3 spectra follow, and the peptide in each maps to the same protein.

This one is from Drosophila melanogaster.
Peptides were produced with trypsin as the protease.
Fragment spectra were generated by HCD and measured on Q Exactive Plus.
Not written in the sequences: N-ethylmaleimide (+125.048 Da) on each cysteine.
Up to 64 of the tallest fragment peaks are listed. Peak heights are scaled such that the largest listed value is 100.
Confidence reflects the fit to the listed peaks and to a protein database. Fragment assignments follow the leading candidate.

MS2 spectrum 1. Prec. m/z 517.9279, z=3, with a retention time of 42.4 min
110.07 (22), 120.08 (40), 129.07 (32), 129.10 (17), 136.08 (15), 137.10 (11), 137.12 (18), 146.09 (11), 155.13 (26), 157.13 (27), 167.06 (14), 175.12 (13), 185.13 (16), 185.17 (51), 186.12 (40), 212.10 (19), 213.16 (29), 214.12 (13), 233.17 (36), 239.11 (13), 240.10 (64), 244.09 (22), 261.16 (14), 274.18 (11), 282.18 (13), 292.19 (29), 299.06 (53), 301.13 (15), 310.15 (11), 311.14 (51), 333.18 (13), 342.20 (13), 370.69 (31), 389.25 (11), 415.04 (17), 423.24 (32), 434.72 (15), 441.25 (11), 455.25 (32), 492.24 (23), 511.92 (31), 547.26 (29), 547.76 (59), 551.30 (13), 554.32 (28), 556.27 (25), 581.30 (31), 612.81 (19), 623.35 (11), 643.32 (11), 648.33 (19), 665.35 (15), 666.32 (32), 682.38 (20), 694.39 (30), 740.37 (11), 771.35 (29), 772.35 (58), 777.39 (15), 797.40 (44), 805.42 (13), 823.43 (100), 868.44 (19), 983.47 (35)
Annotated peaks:
  155.13 y1 +K[+8.0142]
  292.19 y2 +H
  455.25 y3 +Y
  554.32 y4 +V
  682.38 y5 +Q
  797.40 y6 +D
  868.44 y7 +A
  434.72 y7^2+
  983.47 y8 +D
  492.24 y8^2+
  556.27 y9^2+ +Q
  612.81 y10^2+ +L
  648.33 y11^2+ +A
  441.25 b4
  137.12 y1-18
  274.18 y2-18
  665.35 y5-17
  333.18 y5-17^2+
  547.26 y9-18^2+
  547.76 y9-17^2+
  239.11 b2-18
  240.10 b2-17
  310.15 b3-18
  311.14 b3-17
  423.24 b4-18
  551.30 b5-18
  666.32 b6-18
  511.92 parent-18^3+
  157.13 internal AL-28
  185.13 internal AL
  244.09 internal QD
  301.13 internal YH
  110.07 imm. H
  136.08 imm. Y
Top candidate: QQALQDADQVYHK[+8.0142] 0.99

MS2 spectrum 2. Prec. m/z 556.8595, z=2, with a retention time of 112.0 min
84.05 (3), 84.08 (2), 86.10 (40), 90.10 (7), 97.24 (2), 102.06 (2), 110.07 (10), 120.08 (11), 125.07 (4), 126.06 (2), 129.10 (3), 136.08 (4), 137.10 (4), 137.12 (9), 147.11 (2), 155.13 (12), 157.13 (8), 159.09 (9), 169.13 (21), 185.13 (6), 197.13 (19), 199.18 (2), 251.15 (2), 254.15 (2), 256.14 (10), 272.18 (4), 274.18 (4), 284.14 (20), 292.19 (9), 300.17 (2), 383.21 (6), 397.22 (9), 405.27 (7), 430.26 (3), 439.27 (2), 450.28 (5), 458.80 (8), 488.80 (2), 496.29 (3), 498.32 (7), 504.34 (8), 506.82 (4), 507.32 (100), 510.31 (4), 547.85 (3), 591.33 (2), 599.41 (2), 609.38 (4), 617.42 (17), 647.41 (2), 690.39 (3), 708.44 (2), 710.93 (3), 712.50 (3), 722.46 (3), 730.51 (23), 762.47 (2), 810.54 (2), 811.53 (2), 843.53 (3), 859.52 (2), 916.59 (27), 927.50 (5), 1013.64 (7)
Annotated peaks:
  155.13 y1 +K[+8.0142]
  292.19 y2 +H
  405.27 y3 +L
  504.34 y4 +V
  617.42 y5 +L
  730.51 y6 +L
  916.59 y7 +W
  458.80 y7^2+
  1013.64 y8 +P
  507.32 y8^2+
  197.13 b2 +VP
  383.21 b3 +W
  496.29 b4 +L
  609.38 b5 +L
  708.44 b6 +V
  137.12 y1-18
  274.18 y2-18
  450.28 y7-17^2+
  169.13 a2
  547.85 parent-18^2+
  251.15 internal LH
  256.14 internal PW-28
  272.18 internal WL-28
  284.14 internal PW
  300.17 internal WL
  397.22 internal PWL
  510.31 internal PWLL
  722.46 internal PWLLVL
  86.10 imm. L/I
  110.07 imm. H
  159.09 imm. W
Top candidate: VPWLLVLHK[+8.0142] 0.99

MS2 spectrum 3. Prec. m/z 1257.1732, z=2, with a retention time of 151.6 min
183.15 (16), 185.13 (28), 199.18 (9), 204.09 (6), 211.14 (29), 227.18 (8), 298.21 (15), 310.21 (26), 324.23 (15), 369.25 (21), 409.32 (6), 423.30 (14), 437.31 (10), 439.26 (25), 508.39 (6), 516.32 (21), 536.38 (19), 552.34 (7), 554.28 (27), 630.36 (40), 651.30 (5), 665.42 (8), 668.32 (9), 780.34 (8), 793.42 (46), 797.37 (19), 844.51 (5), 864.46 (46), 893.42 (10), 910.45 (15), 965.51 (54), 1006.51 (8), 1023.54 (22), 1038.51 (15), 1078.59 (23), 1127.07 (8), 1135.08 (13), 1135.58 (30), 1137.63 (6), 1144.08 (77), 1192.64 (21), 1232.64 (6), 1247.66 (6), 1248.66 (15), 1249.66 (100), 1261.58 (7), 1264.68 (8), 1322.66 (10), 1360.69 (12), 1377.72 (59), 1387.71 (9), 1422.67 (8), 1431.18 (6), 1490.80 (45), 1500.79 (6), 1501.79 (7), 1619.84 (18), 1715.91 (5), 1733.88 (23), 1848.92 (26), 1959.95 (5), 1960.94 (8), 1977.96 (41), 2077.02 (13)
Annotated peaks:
  185.13 y1 +R[+10.0083]
  298.21 y2 +L
  369.25 y3 +A
  516.32 y4 +F
  630.36 y5 +N
  793.42 y6 +Y
  864.46 y7 +A
  965.51 y8 +T
  1078.59 y9 +L
  1192.64 y10 +N
  1249.66 y11 +G
  1377.72 y12 +Q
  1490.80 y13 +L
  1619.84 y14 +E
  1733.88 y15 +N
  1848.92 y16 +D
  1977.96 y17 +E
  2077.02 y18 +V
  1144.08 y20^2+ +PL
  227.18 b2 +LL
  324.23 b3 +P
  437.31 b4 +L
  536.38 b5 +V
  665.42 b6 +E
  1023.54 b9 +DNE
  1264.68 b11 +LQ
  1232.64 y11-17
  1360.69 y12-17
  1959.95 y17-18
  1960.94 y17-17
  1135.08 y20-18^2+
  1135.58 y20-17^2+
  1006.51 b9-17
  1247.66 b11-17
  199.18 a2
  409.32 a4
  508.39 a5
  1248.66 parent-17^2+
  183.15 internal LP-28
  211.14 internal LP
  310.21 internal PLV
  423.30 internal LPLV
  439.26 internal PLVE
  554.28 internal PLVED
  668.32 internal PLVEDN
Top candidate: LLPLVEDNELQGNLTAYNFALR[+10.0083] 0.99

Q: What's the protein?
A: Nedd8-activating enzyme E1 regulatory subunit (APP-BP1, Q9VTE9).

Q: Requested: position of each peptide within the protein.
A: VPWLLVLHK (210-218), QQALQDADQVYHK (341-353), LLPLVEDNELQGNLTAYNFALR (401-422).

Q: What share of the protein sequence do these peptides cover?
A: They account for 44 of the protein's 524 residues (8%).